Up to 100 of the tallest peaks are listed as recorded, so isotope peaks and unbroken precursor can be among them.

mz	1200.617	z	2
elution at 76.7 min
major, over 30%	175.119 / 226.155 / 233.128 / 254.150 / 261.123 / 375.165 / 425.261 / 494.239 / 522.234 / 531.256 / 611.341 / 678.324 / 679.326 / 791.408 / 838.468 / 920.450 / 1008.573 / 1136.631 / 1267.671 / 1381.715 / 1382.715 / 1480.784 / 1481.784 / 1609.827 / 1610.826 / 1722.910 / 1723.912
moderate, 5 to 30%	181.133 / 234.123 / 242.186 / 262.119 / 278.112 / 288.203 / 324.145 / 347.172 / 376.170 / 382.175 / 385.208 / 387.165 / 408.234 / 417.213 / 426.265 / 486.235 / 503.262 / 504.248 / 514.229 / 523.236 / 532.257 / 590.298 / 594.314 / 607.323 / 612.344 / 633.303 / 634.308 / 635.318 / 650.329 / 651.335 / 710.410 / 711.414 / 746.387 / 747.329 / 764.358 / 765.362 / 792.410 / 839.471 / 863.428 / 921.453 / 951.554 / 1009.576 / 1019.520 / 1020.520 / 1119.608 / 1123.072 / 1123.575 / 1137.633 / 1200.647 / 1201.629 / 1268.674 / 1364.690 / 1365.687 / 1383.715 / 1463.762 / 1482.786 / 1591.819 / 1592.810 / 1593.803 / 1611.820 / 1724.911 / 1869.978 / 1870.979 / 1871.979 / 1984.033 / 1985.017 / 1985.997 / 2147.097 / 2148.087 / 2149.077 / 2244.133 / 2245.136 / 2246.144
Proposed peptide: [Carbamidomethyl]-VPYNFLEVNMQGIQVWHLR
Confidence in the match: 60%
Close rivals: something unlisted (prob. 40%)
Precursor neutral mass: 2399.219 Da
Peaks accounted for: 175.119 y1+; 226.155 a2+; 233.128 int PY-CO; 234.123 int NF-CO; 254.150 b2+; 261.123 int PY; 262.119 int NF; 278.112 int YN; 288.203 y2+; 324.145 int WH; 375.165 int PYN; 376.170 int PYN M+1; 408.234 y3-NH3+; 417.213 b3+; 425.261 y3+; 426.265 y3+ M+1; 503.262 a4+; 504.248 int NFLE; 514.229 b4-NH3+; 522.234 int PYNF; 523.236 int PYNF M+1; 531.256 b4+; 532.257 b4+ M+1; 594.314 y4-NH3+; 611.341 y4+; 612.344 y4+ M+1; 635.318 int PYNFL; 650.329 a5+; 651.335 a5+ M+1; 678.324 b5+; 679.326 b5+ M+1; 710.410 y5+; 711.414 y5+ M+1; 764.358 int PYNFLE; 765.362 int PYNFLE M+1; 791.408 b6+; 792.410 b6+ M+1; 838.468 y6+; 839.471 y6+ M+1; 920.450 b7+; 921.453 b7+ M+1; 951.554 y7+; 1008.573 y8+; 1009.576 y8+ M+1; 1019.520 b8+; 1020.520 b8+ M+1; 1119.608 y9-NH3+; 1136.631 y9+; 1137.633 y9+ M+1; 1267.671 y10+; 1268.674 y10+ M+1; 1364.690 y11-NH3+; 1365.687 y11-NH3+ M+1; 1381.715 y11+; 1382.715 y11+ M+1; 1383.715 y11+ M+2; 1463.762 y12-NH3+; 1480.784 y12+; 1481.784 y12+ M+1; 1482.786 y12+ M+2; 1591.819 y13-H2O+; 1592.810 y13-NH3+; 1593.803 y13-NH3+ M+1; 1609.827 y13+; 1610.826 y13+ M+1; 1611.820 y13+ M+2; 1722.910 y14+; 1723.912 y14+ M+1; 1724.911 y14+ M+2; 1869.978 y15+; 1870.979 y15+ M+1; 1871.979 y15+ M+2; 1984.033 y16+; 2147.097 y17+; 2148.087 y17+ M+1; 2149.077 y17+ M+2; 2244.133 y18+; 2245.136 y18+ M+1; 2246.144 y18+ M+2

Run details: Sample species: Escherichia coli. The protease used was trypsin. Acquisition: HCD on Q Exactive.